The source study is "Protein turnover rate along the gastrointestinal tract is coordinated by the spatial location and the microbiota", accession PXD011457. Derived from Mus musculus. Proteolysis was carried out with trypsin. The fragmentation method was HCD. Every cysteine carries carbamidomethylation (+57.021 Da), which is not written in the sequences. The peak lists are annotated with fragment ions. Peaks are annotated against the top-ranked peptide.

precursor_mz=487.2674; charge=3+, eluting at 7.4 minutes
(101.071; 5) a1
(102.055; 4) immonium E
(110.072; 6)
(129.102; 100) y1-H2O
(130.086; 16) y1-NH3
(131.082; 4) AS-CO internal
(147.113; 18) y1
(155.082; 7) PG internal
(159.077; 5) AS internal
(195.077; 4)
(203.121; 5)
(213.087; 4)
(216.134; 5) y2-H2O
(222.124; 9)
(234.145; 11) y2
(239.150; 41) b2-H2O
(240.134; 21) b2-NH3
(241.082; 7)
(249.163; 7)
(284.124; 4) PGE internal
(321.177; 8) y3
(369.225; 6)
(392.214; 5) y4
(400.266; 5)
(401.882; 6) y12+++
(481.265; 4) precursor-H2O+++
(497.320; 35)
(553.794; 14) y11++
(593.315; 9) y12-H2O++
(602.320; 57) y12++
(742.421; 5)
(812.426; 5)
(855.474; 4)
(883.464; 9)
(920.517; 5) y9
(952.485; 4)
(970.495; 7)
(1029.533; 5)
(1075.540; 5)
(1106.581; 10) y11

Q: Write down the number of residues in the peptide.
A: 14 amino acid residues.

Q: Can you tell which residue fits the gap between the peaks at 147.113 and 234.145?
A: Delta = 87.032; match: serine (S) (residue mass 87.032).

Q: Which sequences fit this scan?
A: QKPGETSRALASSK (99%)